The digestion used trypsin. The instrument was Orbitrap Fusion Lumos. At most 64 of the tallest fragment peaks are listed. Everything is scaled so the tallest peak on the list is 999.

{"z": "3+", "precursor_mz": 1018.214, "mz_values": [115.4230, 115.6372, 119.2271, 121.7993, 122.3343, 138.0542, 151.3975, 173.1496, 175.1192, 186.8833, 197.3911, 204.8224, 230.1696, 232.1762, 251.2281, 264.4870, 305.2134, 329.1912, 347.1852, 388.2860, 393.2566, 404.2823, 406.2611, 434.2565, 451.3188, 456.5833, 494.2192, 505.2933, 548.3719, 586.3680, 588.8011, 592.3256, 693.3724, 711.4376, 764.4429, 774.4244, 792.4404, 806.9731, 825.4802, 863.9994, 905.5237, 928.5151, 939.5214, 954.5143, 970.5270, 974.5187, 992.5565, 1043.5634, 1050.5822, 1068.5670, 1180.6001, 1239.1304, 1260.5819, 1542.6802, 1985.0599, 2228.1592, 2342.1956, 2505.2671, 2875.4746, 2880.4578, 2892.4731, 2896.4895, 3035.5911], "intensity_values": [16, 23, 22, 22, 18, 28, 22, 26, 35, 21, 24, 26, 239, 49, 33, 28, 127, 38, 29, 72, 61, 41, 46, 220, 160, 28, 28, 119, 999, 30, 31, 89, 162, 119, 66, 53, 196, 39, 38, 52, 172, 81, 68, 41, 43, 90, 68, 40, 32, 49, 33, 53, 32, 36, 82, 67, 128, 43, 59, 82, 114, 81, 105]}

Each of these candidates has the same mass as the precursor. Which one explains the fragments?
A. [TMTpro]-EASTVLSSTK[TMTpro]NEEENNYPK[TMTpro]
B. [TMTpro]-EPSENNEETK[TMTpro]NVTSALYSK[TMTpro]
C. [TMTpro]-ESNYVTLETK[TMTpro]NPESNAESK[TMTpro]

A, sequence [TMTpro]-EASTVLSSTK[TMTpro]NEEENNYPK[TMTpro].

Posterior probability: 99%
Assigned peaks:
| m/z | ion |
|---|---|
| 548.37 | y2 |
| 434.26 | b1 |
| 792.44 | b5 |
| 905.52 | b6 |
| 693.37 | b4 |
| 451.32 | y1 |
| 2342.20 | b16 |
| 305.21 | tag ion |
| 505.29 | b2 |
| 711.44 | y3 |
| 592.33 | b3 |
| 1985.06 | b13 |
| 928.52 | b12 2+ |
| 992.56 | b7 |
| 939.52 | y5 |
| 2228.16 | b15 |
| 764.44 | a5 |
| 774.42 | b5-H2O |
| 864.00 | b11 2+ |
| 1068.57 | y6 |
| 406.26 | a1 |
| 2505.27 | b17 |
| 806.97 | b10 2+ |
| 825.48 | y4 |